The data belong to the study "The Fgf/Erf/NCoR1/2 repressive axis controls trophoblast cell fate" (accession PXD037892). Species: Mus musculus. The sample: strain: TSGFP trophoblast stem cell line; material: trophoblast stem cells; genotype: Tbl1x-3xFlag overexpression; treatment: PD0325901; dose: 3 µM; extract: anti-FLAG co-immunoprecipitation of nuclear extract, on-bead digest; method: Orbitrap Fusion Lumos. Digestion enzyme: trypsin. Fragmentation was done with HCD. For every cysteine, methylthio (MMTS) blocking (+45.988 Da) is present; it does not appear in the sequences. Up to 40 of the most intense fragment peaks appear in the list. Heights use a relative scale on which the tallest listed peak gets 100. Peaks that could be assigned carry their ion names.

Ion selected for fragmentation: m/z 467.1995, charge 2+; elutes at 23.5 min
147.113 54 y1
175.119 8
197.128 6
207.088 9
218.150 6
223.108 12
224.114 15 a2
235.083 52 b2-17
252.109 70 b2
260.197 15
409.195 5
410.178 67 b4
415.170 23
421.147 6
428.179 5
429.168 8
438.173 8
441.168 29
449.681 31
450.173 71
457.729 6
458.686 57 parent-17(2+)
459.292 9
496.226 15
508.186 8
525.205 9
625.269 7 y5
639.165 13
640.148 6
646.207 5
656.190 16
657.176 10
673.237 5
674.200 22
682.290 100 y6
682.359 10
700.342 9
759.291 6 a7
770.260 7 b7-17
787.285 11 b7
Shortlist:
1. HNGTVECK [good]
Molecular formula: C36H60N12O13S2; Calculated mass: 932.3844 Da; Precursor error: +0.0 ppm; Intensity explained: 53%; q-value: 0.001; Organism: Mus musculus; Observed mass: 932.384 Da